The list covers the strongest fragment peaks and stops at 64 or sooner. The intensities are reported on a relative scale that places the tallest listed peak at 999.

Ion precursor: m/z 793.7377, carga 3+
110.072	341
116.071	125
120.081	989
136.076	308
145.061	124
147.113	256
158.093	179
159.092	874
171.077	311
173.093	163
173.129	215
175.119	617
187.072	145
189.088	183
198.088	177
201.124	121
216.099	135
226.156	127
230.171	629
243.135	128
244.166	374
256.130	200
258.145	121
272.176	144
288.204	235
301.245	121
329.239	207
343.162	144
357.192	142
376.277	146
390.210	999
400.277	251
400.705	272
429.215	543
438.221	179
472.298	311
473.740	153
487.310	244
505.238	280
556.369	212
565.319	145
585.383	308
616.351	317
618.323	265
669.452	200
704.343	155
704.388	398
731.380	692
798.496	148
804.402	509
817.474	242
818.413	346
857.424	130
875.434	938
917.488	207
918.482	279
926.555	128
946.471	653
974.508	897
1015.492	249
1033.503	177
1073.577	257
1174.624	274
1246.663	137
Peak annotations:
390.210,y4
875.434,b7
974.508,y9
159.092,immonium W
731.380,b5
946.471,b8
230.171,intact tag
175.119,y1
804.402,y7
818.413,b6
616.351,b4
171.077,internal ST-H2O
505.238,y5
1174.624,y11
618.323,y6
1073.577,y10
400.277,b2
1015.492,b9-H2O
487.310,b3
173.129,internal TV-CO
329.239,b1
917.488,y8
189.088,internal ST
158.093,y1-NH3
1033.503,b9
198.088,internal SGA-H2O
173.093,internal TA
187.072,internal DA
357.192,internal GLW
216.099,internal SGA
857.424,b7-H2O
145.061,internal SG
258.145,internal TVG
301.245,a1
201.124,internal TV
Best candidate: [TMT6plex]-VASEDSGASTATVGLWIDAGSR, almost certain
Theoretical neutral mass: 2378.1917 Da
Source protein: Mitochondrial-processing peptidase subunit beta (UQCR-C1, Q9VFF0)
Location: 52-73
Taxon: Drosophila melanogaster
Order taken from the database: T10-A11, A19-S21

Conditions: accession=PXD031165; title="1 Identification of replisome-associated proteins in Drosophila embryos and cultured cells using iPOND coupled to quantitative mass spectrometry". Taxon: Drosophila melanogaster. Experimental condition: extract: iPOND streptavidin pull-down of EdU-labelled nascent chromatin; multiplexed conditions: EdU pulse and thymidine chase replicates. Digested with trypsin. Fragmentation type: HCD.